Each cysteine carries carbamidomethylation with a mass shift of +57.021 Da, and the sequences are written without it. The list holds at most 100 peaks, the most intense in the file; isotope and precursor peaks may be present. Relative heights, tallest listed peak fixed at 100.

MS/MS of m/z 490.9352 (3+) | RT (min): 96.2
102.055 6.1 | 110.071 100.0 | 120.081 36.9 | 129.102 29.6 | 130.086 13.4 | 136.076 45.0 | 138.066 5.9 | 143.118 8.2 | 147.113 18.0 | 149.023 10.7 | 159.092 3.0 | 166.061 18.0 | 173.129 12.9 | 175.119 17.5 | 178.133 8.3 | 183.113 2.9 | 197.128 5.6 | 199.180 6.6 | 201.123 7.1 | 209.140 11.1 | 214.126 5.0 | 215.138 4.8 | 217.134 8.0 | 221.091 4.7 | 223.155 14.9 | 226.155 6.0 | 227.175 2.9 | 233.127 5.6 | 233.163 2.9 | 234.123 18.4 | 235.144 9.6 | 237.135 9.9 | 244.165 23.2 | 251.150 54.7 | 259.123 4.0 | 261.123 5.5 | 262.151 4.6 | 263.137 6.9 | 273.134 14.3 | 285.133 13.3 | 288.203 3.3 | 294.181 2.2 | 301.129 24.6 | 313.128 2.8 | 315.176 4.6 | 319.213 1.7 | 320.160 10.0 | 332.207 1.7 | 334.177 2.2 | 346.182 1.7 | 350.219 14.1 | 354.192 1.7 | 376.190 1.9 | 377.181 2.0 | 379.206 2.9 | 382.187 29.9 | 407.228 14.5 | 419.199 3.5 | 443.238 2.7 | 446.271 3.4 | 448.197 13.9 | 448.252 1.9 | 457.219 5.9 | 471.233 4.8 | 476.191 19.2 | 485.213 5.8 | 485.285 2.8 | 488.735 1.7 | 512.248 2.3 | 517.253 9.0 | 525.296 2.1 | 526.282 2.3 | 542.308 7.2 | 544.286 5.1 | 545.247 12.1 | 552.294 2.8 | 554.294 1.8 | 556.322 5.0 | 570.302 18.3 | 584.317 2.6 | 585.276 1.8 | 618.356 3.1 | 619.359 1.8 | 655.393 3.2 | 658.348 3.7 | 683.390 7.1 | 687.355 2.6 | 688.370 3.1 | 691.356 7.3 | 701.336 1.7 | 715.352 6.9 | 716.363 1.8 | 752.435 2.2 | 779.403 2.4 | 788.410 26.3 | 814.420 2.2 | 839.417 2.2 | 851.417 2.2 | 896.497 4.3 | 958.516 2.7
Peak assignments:
147.11,y1
244.17,y2
407.23,y3
544.29,y4
691.36,y5
346.18,y5(2+)
788.41,y6
958.52,y8
251.15,b2
350.22,b3
570.30,b5
683.39,b6
129.10,y1-H2O
130.09,y1-NH3
226.16,y2-H2O
332.21,b3-H2O
552.29,b5-H2O
223.16,a2
542.31,a5
655.39,a6
209.14,internal-HV-CO
221.09,internal-YG
233.13,internal-YP-CO
235.14,internal-VY-CO
237.14,internal-HV
261.12,internal-YP
263.14,internal-VY
273.13,internal-HY-CO
285.13,internal-FH
301.13,internal-HY
320.16,internal-VYG
334.18,internal-YGL
382.19,internal-PFH
448.20,internal-FHY
457.22,internal-HVYG
545.25,internal-PFHY
110.07,imm(H)
120.08,imm(F)
136.08,imm(Y)
Ranking: {"LHVYGLPFHYPK": "almost certain"}
Formula: C74H103N17O15 | Precursor mass error: +1.2 ppm | Backbone bonds with an ion: 10 of 11 | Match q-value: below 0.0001 | Observed mass: 1469.784 Da | Order taken from the database: L1-H2

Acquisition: Derived from Schistosoma mansoni. Sample details: material: male posterior third (back end); time: adult, 45 days after mouse infection; sex: male. Proteins were digested with trypsin.